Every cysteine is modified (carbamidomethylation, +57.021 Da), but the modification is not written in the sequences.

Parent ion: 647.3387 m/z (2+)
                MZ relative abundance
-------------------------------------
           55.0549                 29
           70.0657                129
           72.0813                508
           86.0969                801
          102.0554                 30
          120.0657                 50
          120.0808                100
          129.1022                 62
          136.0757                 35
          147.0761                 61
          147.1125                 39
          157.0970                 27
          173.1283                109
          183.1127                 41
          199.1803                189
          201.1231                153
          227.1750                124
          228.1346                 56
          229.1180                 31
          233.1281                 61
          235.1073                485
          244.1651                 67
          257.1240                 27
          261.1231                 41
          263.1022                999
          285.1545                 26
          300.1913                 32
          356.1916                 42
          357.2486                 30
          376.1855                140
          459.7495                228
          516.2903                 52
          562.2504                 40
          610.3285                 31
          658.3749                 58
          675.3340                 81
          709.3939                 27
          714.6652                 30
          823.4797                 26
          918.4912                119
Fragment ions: {"y1": 147.1125, "y2": 244.1651, "y3": 357.2486, "y6": 658.3749, "y8": 918.4912, "y8^2": 459.7495, "y9^2": 516.2903, "b2": 263.1022, "b3": 376.1855, "y1-18": 129.1022, "a2": 235.1073, "int. PY-28": 233.1281, "int. PY": 261.1231, "int. PYTAE": 562.2504, "int. PYTAEL": 675.3340, "immonium P": 70.0657, "immonium L/I": 86.0969, "immonium E": 102.0554, "immonium F": 120.0808, "immonium Y": 136.0757}
Interpretation: DFLPYTAELPK, probability 0.99
PTMs: none; Elemental formula: C62H92N12O18; Calculated monoisotopic mass: 1292.6653 Da; Error: -1.9 ppm; Intensity explained: 69%; Bonds covered: 6 of 10; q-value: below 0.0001; Source protein: serine--tRNA ligase (CNAG_01435, J9VKD0); Species: Cryptococcus neoformans; Measured neutral mass: 1292.663 Da

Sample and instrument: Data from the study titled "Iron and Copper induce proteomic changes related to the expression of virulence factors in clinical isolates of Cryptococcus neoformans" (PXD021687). The sample comes from Cryptococcus neoformans VNI. The study asks how combined iron and copper exposure changes the cytoplasmic proteome of two clinical isolates of Cryptococcus neoformans var. grubii VNI with high and low pathogenicity. Each isolate was grown in minimal medium with or without 50 µM iron plus 500 µM copper, in four biological replicates, and the conditions were compared by label-free quantitative proteomics. Sample conditions: strain: clinical isolate 2807 (VNI); material: cytoplasmic protein extract of yeast cells; medium: minimal medium. Enzymatic digestion was performed using trypsin. MS used: Q Exactive HF.